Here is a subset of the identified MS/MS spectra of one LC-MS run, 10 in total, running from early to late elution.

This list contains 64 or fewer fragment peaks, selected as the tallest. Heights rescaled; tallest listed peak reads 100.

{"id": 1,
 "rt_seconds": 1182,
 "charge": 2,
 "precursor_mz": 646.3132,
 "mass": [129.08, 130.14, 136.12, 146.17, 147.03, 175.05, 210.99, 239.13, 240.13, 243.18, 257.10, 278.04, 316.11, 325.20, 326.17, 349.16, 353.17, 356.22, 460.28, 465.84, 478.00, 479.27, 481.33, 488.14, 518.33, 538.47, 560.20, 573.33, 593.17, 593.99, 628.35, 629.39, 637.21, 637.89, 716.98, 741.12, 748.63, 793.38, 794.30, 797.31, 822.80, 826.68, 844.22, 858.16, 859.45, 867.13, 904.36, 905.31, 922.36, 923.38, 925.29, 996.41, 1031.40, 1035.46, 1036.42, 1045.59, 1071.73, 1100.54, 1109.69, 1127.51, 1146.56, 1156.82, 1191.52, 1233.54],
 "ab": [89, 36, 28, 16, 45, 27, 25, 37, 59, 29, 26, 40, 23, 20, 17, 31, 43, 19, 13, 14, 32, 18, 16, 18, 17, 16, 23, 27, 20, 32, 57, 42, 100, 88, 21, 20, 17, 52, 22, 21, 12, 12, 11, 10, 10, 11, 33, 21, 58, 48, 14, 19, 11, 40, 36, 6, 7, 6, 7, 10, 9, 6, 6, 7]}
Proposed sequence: QQIETVDEAMK - confident
PTMs: none; Explained intensity: 47%; Neutral mass: 1290.612 Da
Ions assigned:
637.21 prec-H2O++
129.08 y1-H2O+
240.13 b2-NH3+
922.36 y8+
793.38 y7+
147.03 y1+
353.17 b3-NH3+
278.04 y2+
1035.46 y9+
239.13 b2-H2O+
478.00 y4+
349.16 y3+
257.10 b2+
794.30 y7+ iso1
797.31 b7-NH3+
593.17 y5+
996.41 b9-H2O+
518.33 y9++
481.33 b4-H2O+
925.29 b8-H2O+
1127.51 b10-H2O+
1146.56 y10-NH3+

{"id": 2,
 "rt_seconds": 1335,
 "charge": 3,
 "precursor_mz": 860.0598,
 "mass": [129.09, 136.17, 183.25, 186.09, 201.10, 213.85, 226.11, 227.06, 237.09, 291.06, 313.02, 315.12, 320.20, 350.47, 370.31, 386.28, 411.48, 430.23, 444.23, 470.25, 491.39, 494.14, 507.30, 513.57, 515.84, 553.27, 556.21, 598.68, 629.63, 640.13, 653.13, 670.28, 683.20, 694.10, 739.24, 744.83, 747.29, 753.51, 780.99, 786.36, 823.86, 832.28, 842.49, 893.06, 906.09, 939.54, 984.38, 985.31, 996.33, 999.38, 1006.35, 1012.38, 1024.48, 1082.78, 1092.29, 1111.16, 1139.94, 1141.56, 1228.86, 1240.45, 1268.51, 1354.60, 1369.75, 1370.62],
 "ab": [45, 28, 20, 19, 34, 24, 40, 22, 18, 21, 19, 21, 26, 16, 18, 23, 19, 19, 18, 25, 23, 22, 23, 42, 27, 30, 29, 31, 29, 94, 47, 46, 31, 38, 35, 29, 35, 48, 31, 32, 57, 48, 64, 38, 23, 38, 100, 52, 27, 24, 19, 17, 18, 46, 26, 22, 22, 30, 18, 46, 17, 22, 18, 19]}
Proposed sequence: VEGRNEAVEPQEEDEQVSSGFSR - fairly confident
PTMs: none; Explained intensity: 26%; Neutral mass: 2577.158 Da
Ions assigned:
984.38 b9+
640.13 y6+
985.31 b9+ iso1
670.28 b12++
1240.45 y11+
739.24 y7+
201.10 a2+
553.27 y5+
556.21 b5+
996.33 y9+
370.31 y7++
1012.38 y18++

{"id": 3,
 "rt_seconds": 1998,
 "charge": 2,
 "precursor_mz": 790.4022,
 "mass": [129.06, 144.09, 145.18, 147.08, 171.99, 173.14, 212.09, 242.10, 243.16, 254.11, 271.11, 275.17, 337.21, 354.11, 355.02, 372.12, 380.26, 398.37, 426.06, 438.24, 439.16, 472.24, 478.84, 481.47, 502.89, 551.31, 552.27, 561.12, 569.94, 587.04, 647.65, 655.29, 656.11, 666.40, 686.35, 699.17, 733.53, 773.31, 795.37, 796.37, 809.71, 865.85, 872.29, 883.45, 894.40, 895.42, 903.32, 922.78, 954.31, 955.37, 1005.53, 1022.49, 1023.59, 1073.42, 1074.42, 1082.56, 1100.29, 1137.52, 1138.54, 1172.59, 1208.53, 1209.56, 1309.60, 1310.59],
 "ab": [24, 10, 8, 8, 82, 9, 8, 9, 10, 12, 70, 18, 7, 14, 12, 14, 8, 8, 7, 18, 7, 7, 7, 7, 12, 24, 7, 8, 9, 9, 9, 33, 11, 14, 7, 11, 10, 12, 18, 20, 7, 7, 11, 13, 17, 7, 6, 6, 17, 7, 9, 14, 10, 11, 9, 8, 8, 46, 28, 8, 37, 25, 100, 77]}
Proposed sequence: NGVTADQVEDLYKK - confident
PTMs: none; Explained intensity: 73%; Neutral mass: 1578.790 Da
Ions assigned:
1309.60 y11+
171.99 b2+
1310.59 y11+ iso1
271.11 b3+
1137.52 y9+
1208.53 y10+
655.29 y11++
1138.54 y9+ iso1
1209.56 y10+ iso1
129.06 y1-H2O+
551.31 y4+
795.37 y6+
275.17 y2+
438.24 y3+
894.40 y7+
354.11 b4-H2O+
1022.49 y8+
372.12 b4+
666.40 y5+
254.11 b3-NH3+
502.89 y8-H2O++
144.09 a2+
733.53 y13++
1023.59 y8+ iso1
243.16 a3+
1005.53 y8-NH3+
147.08 y1+
552.27 y4+ iso1
895.42 y7+ iso1
686.35 b7+
439.16 y3+ iso1
426.06 b5-NH3+

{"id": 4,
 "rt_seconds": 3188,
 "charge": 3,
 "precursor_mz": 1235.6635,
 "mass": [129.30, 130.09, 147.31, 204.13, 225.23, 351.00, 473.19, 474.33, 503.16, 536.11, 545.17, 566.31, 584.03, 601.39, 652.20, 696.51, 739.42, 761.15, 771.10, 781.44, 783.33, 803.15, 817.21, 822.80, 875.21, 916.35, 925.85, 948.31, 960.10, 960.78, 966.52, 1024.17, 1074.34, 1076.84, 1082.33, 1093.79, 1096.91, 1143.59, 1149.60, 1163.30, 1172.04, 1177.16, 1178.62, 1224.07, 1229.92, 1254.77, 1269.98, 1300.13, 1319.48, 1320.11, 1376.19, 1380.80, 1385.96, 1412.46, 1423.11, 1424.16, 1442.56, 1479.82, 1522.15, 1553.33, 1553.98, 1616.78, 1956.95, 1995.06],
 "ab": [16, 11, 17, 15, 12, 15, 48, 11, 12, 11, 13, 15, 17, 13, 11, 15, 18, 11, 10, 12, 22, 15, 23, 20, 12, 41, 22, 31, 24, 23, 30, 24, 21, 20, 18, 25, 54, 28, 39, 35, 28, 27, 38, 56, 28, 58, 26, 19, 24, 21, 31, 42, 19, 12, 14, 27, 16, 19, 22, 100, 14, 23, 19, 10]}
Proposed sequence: TAVSNKPAQGIGKKPATVGNGEDESAELIQQINVLK - fairly confident
PTMs: none; Explained intensity: 32%; Neutral mass: 3703.969 Da
Ions assigned:
1254.77 b26++
473.19 y4+ or b5+
1380.80 b14+
1149.60 b34+++
1178.62 y34+++
1163.30 y22++
1376.19 y26++ or b28++
1229.92 prec-H2O+++
1616.78 b32++ or y31++
960.78 b20++
1320.11 y25++
1956.95 y18+
739.42 b15++
147.31 y1+
696.51 y6-H2O+
1423.11 b29-H2O++
601.39 b6+
875.21 b18++

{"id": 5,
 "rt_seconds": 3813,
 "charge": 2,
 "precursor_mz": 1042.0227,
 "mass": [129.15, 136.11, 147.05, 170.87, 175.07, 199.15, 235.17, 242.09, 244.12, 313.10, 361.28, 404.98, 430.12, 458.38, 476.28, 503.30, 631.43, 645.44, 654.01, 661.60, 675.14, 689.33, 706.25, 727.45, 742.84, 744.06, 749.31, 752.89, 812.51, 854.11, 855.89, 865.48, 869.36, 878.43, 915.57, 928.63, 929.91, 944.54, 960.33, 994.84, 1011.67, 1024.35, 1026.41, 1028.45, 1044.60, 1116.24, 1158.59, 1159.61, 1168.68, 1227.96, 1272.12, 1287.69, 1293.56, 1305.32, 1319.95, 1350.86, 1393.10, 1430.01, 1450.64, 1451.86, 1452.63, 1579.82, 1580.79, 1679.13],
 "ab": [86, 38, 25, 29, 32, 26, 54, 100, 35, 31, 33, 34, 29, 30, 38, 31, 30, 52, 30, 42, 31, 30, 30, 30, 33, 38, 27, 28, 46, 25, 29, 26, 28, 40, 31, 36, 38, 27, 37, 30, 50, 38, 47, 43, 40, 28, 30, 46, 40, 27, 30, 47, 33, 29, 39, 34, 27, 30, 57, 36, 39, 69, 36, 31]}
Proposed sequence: GLAYVEYENEAQASQAVLK - confident
PTMs: none; Explained intensity: 30%; Neutral mass: 2082.031 Da
Ions assigned:
242.09 b3+
129.15 y1-H2O+
1579.82 y14+
1450.64 y13+
645.44 y6+
1287.69 y12+
1044.60 y10+
1168.68 b10+
476.28 a5+
136.11 imm. Y
1580.79 y14+ iso1
915.57 y9+
1158.59 y11+
458.38 y9++
147.05 y1+

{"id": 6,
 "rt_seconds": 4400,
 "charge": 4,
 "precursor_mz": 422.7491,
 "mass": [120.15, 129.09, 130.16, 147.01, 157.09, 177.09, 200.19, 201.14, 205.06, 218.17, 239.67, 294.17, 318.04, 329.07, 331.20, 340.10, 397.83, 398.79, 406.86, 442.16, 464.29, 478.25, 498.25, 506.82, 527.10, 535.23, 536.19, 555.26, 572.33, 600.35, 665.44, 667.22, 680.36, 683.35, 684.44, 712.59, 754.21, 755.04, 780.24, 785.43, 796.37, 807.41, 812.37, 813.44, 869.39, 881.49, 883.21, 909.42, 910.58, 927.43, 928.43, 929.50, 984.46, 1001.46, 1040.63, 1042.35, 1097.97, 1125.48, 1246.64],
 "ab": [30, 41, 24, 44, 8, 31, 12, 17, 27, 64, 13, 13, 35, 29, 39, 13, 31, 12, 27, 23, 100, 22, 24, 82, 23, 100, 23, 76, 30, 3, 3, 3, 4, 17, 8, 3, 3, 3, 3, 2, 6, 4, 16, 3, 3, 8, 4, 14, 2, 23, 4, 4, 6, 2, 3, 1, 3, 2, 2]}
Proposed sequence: DGRILKEDILGFLAK - confident
PTMs: none; Explained intensity: 66%; Neutral mass: 1686.967 Da
Ions assigned:
464.29 b8++
535.23 y5+
555.26 b5+
218.17 y2+
147.01 y1+
129.09 y1-H2O+
331.20 y3+
397.83 b7-H2O++
120.15 imm. F
329.07 b3+
406.86 b7++
927.43 b8+
536.19 y5+ iso1
442.16 b4+
478.25 y4+
201.14 y2-NH3+
683.35 b6+
812.37 b7+
909.42 b8-H2O+
239.67 y4++
684.44 b6+ iso1
680.36 y12++
928.43 b8+ iso1
665.44 b6-H2O+
1040.63 b9+
813.44 b7+ iso1
910.58 b8-H2O+ iso1
1246.64 y11+

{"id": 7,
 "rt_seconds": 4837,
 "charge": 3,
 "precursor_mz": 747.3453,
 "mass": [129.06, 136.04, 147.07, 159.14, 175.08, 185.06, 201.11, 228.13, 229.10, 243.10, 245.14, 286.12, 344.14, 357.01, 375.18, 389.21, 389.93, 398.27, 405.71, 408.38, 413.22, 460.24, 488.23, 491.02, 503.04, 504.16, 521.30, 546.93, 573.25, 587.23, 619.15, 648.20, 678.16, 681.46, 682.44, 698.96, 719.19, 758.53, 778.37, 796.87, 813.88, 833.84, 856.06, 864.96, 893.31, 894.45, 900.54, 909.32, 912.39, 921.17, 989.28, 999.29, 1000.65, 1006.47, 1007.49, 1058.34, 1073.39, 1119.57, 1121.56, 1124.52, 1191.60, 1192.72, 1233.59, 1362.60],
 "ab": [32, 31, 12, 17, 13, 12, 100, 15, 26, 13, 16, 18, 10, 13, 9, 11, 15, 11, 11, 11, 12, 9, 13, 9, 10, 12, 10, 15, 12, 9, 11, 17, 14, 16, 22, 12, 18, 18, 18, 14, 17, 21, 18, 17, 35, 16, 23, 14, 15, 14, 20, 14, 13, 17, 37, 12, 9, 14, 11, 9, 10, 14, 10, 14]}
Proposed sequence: DLGDESNFGDALLDAGESMKR - confident
PTMs: none; Explained intensity: 32%; Neutral mass: 2239.014 Da
Ions assigned:
201.11 a2+
893.31 y8+
229.10 b2+
778.37 y7+
856.06 y16++
758.53 b15-H2O++
286.12 b3+
1006.47 y9+
894.45 y8+ iso1
389.93 y7++
1119.57 y10+
1362.60 y13+
175.08 y1+
1121.56 b11+
521.30 y4+

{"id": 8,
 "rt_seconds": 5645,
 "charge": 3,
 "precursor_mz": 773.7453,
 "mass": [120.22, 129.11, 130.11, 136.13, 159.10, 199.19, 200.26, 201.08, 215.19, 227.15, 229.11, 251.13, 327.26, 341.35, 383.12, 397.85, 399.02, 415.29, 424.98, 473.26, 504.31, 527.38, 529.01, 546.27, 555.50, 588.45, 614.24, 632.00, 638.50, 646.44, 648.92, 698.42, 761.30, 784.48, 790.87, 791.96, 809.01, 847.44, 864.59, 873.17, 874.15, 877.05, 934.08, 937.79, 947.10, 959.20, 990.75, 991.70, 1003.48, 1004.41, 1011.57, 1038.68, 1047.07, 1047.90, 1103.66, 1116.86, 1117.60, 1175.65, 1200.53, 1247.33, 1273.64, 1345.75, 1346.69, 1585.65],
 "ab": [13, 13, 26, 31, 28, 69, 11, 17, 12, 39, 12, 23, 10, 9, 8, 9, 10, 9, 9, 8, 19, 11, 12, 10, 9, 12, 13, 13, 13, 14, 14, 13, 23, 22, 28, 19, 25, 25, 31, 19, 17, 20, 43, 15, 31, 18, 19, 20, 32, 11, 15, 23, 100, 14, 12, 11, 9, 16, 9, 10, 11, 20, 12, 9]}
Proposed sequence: IIAEFEGTITQILEDSQRQK - confident
PTMs: none; Explained intensity: 43%; Neutral mass: 2318.214 Da
Ions assigned:
1047.07 y18++
199.19 a2+
227.15 b2+
1003.48 y8+
864.59 y15-H2O++
947.10 y16++
130.11 y1-NH3+
809.01 y14++
761.30 y6+
1345.75 y11+
1011.57 y17++
646.44 y5+
632.00 y16+++
129.11 y1-H2O+
120.22 imm. F
698.42 y18+++
1346.69 y11+ iso1
1103.66 y19++
1004.41 y8+ iso1
546.27 a5+

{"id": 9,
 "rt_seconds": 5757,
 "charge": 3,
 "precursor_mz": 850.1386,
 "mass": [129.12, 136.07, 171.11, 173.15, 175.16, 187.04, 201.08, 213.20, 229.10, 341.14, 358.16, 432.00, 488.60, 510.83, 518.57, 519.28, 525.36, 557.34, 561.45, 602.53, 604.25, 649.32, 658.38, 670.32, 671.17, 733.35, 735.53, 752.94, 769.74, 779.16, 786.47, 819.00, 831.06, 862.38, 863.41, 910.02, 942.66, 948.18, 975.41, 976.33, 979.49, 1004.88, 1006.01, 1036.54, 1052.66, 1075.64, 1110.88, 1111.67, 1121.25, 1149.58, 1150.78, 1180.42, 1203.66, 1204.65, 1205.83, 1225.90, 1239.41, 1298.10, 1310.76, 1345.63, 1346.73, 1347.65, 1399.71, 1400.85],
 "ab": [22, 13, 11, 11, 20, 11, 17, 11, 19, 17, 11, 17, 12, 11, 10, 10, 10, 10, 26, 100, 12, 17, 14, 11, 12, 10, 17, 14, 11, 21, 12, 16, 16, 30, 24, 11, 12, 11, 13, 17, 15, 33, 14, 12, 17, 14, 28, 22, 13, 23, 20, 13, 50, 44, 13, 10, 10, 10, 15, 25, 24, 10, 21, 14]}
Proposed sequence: VDNPDPERLIPVPMIGFKELLR - fairly confident
PTMs: none; Explained intensity: 43%; Neutral mass: 2547.394 Da
Ions assigned:
602.53 y10++
1203.66 y10+
1204.65 y10+ iso1
1004.88 y17++
862.38 y7+
1110.88 y19++
1345.63 b12+
1346.73 b12+ iso1
1149.58 b10+
1399.71 y12+
175.16 y1+
201.08 y3++
658.38 y5+
1400.85 y12+ iso1
975.41 y8+
1036.54 b9+
670.32 y17+++
187.04 a2+

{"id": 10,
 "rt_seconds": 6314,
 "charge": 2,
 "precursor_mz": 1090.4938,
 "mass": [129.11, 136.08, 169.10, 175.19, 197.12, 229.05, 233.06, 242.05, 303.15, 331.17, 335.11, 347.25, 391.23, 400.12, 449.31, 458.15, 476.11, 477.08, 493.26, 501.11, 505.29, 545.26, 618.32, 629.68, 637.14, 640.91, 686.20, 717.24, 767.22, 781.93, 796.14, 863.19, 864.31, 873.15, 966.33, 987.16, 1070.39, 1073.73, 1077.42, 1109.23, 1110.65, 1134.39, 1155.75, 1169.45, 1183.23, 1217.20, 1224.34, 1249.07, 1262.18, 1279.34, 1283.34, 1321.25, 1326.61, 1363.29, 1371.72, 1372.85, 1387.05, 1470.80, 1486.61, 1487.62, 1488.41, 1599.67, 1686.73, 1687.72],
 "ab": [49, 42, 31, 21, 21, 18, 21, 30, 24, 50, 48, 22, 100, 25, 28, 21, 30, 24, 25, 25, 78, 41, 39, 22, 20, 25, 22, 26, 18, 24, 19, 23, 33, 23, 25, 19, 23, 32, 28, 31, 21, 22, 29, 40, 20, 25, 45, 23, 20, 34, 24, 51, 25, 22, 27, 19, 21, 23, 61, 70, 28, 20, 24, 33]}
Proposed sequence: TTGAYSIDFDNFDDINPFK - confident
PTMs: none; Explained intensity: 38%; Neutral mass: 2178.973 Da
Ions assigned:
391.23 y3+
505.29 y4+
1487.62 y12+ iso1
1486.61 y12+
331.17 b4+
129.11 y1-H2O+
1224.34 y10+
136.08 imm. Y
618.32 y5+
476.11 b5-H2O+
242.05 b3-H2O+
1371.72 y11+
303.15 a4+
1686.73 y14+
686.20 y11++
175.19 a2+
1599.67 y13+
1372.85 y11+ iso1

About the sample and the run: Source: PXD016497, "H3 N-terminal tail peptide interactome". The sample was obtained from Xenopus laevis. The study asks why the histone variant H3.3, and in particular its serine 31, is required for Xenopus gastrulation. Biotinylated H3.3 N-terminal tail peptides (wild type, S31A, phospho-mimic S31D) were used as baits in pull-downs from interphase or mitotic Xenopus egg extracts to identify proteins attracted or repelled by the S31 change. Sample details: material: egg extract; extract: biotinylated H3.3 N-terminal tail peptide pull-down, streptavidin beads. The protease here was trypsin. Measured on Orbitrap Fusion (HCD). Fragments were measured at unit resolution, so match them within 0.5 m/z.